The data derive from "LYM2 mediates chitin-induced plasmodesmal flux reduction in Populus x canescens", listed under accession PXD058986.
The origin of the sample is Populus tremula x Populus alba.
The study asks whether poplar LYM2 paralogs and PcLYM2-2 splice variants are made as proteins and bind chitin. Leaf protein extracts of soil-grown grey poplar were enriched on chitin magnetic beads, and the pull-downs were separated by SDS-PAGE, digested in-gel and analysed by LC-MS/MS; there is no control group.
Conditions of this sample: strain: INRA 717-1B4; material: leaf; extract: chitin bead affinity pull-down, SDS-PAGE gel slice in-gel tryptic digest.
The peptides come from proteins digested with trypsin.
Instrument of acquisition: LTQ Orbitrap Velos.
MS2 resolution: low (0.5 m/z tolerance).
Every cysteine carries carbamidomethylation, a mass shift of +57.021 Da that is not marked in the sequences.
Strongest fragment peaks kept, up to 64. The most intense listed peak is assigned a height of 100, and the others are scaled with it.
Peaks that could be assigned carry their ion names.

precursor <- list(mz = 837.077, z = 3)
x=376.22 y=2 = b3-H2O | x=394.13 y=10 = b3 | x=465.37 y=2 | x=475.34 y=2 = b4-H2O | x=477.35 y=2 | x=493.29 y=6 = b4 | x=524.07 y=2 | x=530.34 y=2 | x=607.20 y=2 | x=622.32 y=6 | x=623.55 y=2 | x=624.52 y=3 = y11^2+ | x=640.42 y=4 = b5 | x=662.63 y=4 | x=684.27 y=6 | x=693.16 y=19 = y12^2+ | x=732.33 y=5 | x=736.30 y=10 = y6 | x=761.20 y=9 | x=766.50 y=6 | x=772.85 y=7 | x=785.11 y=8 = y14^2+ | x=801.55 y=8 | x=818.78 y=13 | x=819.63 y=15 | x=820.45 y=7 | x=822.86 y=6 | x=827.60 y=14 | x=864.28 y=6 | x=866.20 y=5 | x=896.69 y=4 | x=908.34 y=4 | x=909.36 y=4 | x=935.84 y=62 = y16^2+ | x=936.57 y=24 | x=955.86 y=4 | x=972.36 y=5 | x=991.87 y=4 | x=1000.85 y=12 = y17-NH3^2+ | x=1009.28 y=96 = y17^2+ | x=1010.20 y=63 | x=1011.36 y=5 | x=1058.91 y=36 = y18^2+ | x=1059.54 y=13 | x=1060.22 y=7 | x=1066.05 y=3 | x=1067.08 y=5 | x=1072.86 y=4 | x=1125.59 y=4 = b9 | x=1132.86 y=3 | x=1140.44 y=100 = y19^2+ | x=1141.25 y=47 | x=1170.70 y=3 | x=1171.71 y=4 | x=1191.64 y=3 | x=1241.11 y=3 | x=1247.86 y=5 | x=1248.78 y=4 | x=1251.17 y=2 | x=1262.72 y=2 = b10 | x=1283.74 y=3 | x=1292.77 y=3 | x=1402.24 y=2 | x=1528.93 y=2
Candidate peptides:
1. TEYVFWDAIHPTEALNQFTAR [99%]
PTMs: none
Share of listed intensity explained: 51%
Cleavages seen: 8 of 20
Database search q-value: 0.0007
Measured neutral mass: 2508.209 Da